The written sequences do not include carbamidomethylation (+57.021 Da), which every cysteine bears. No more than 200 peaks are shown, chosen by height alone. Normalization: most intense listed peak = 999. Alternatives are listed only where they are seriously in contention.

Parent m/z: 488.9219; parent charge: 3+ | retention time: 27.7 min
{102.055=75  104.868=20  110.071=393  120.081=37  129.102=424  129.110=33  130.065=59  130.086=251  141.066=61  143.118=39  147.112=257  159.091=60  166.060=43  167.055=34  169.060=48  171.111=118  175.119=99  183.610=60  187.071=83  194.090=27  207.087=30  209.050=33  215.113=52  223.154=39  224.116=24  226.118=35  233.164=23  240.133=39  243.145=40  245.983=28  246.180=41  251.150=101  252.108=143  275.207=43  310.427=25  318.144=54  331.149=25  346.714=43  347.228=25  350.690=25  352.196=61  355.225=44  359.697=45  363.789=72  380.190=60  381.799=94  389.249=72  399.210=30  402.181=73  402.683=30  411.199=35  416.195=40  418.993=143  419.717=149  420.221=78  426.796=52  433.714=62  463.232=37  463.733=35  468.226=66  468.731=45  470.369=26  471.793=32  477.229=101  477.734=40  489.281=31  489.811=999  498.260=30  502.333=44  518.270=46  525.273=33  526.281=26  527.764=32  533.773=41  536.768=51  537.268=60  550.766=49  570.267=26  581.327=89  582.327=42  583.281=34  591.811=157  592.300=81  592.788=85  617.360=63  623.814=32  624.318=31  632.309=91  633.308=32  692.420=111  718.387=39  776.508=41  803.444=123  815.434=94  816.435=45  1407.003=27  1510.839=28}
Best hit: EGVLHNPHSFTVK
Assignment confidence: confident
Mods: none | Chemical formula: C66H101N19O19 | Calculated monoisotopic mass: 1463.7521 Da | Mass error: -5.6 ppm | Share of listed intensity explained: 34% | Cleavages seen: 8 of 12 | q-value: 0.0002 | Source protein: Rhamnogalacturonan lyase domain-containing protein (NITMOv2_3655, A0A0K2GHF5) | Protein's organism: Nitrospira moscoviensis
Explained peaks: 147.112 y1; 246.180 y2; 347.228 y3; 581.327 y5; 718.387 y6; 359.697 y6²⁺; 815.434 y7; 533.773 y9²⁺; 187.071 b2; 129.102 y1-H2O; 130.086 y1-NH3; 350.690 y6-H2O²⁺; 169.060 b2-H2O; 518.270 b5-H2O; 632.309 b6-H2O; 433.714 b8-H2O²⁺; 477.229 b9-H2O²⁺; 550.766 b10-H2O²⁺; 102.055 a1; 570.267 int PHSFT; 110.071 imm H; 120.081 imm F; 477.734 b9-H2O²⁺ isotope; 582.327 y5 isotope; 633.308 b6-H2O isotope; 816.435 y7 isotope

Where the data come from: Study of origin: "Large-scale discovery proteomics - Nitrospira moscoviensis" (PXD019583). Species: Nitrospira moscoviensis. Sample conditions: run type: fraction series; strain: M-1; genome: NZ_CP011801.1; material: cells; medium: NOB mineral salts medium with nitrite; setting: membrane bioreactor, steady state; extract: soluble protein fraction, high pH reversed-phase fractionated; fraction: high pH fraction 7. Enzyme: trypsin. Acquisition was done on Q Exactive.